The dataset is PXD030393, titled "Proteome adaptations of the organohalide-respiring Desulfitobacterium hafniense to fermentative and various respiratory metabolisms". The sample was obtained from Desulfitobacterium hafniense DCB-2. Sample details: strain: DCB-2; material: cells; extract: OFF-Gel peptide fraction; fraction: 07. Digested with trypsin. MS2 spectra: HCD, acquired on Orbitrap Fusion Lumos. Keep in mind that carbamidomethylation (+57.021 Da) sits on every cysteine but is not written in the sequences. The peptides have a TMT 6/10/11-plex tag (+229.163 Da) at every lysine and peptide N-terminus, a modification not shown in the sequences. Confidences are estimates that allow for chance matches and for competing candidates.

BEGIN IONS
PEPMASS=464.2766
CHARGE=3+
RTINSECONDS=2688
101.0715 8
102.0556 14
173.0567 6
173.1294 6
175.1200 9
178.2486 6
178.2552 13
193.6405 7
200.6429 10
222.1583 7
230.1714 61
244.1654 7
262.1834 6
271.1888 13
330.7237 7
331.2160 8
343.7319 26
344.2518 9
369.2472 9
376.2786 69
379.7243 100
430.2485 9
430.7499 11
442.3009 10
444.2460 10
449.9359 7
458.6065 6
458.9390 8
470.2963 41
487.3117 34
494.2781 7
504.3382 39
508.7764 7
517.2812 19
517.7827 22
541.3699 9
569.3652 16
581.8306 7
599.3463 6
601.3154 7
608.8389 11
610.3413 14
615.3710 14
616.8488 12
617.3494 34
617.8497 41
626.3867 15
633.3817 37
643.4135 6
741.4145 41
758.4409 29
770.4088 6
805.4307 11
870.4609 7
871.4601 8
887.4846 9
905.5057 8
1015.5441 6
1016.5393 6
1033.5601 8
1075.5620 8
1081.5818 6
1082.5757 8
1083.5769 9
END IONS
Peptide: RTVGDEQK - 99%
Chemical formula: C53[13C]8H105N15[15N]2O19
Matched intensity: 58%
Backbone bonds with an ion: 7 of 7
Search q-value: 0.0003
Protein match: Putative cell wall binding repeat 2-containing protein (Dhaf_4483, B8FWI6)
Taxon: Desulfitobacterium hafniense
Stretches of unproven order: none
Peak assignments:
imm(Q): 101.0715
imm(E): 102.0556
int GD: 173.0567
b1++: 193.6405
whole tag: 230.1714
b2++: 244.1654
y1+: 376.2786
b5++: 379.7243
b6++: 444.2460
b2-NH3+: 470.2963
y2-NH3+: 487.3117
y2+: 504.3382
b3-NH3+: 569.3652
y3-H2O+: 615.3710
b4-NH3+: 626.3867
y3+: 633.3817
b4+: 643.4135
b5-NH3+: 741.4145
b5+: 758.4409
y5+: 805.4307
b6-NH3+: 870.4609
b6-NH3+ 13C: 871.4601
b6+: 887.4846
b7+: 1015.5441
b7+ 13C: 1016.5393